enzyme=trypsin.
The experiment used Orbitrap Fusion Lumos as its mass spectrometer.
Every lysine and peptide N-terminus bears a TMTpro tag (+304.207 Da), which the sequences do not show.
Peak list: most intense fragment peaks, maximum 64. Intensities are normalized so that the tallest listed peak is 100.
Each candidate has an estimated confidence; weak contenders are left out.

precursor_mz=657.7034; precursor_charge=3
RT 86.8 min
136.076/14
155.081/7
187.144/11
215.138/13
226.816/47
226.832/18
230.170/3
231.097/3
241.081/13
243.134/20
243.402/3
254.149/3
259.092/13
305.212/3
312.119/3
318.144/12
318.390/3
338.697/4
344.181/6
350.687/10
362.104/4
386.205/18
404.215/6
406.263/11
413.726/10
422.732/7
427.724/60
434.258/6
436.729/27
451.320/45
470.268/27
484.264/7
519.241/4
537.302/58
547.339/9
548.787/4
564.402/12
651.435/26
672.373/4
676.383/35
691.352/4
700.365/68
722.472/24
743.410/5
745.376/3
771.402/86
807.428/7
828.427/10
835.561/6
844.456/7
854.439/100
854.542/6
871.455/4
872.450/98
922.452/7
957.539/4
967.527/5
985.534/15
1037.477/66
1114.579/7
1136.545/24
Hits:
1) ELEMDDVIASLK: near certain, 99%
Modifications: only the fixed ones
Elemental formula: C74[13C]14H149N15[15N]4O28S
Monoisotopic mass: 1970.0891 Da
Share of listed intensity explained: 25%
Bonds covered: 11 of 11
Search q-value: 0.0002
Precursor neutral mass: 1970.088 Da
Residues whose order the peaks leave open: none
Fragment matches:
136.076/14 <?>
155.081/7 <?>
187.144/11 <?>
215.138/13 <?>
226.816/47 <?>
226.832/18 <?>
230.170/3 <?>
231.097/3 <?>
241.081/13 <?>
243.134/20 <?>
243.402/3 <?>
254.149/3 <?>
259.092/13 <?>
305.212/3 <cleaved tag>
312.119/3 <?>
318.144/12 <?>
318.390/3 <?>
338.697/4 <?>
344.181/6 <?>
350.687/10 <?>
362.104/4 <internal-MDD>
386.205/18 <?>
404.215/6 <?>
406.263/11 <a1>
413.726/10 <?>
422.732/7 <?>
427.724/60 <?>
434.258/6 <b1>
436.729/27 <?>
451.320/45 <y1>
470.268/27 <?>
484.264/7 <?>
519.241/4 <?>
537.302/58 <?>
547.339/9 <b2>
548.787/4 <?>
564.402/12 <y2>
651.435/26 <y3>
672.373/4 <?>
676.383/35 <b3>
691.352/4 <?>
700.365/68 <?>
722.472/24 <y4>
743.410/5 <?>
745.376/3 <?>
771.402/86 <?>
807.428/7 <b4>
828.427/10 <?>
835.561/6 <y5>
844.456/7 <?>
854.439/100 <?>
854.542/6 <?>
871.455/4 <?>
872.450/98 <?>
922.452/7 <b5>
957.539/4 <?>
967.527/5 <?>
985.534/15 <?>
1037.477/66 <b6>
1114.579/7 <?>
1136.545/24 <b7>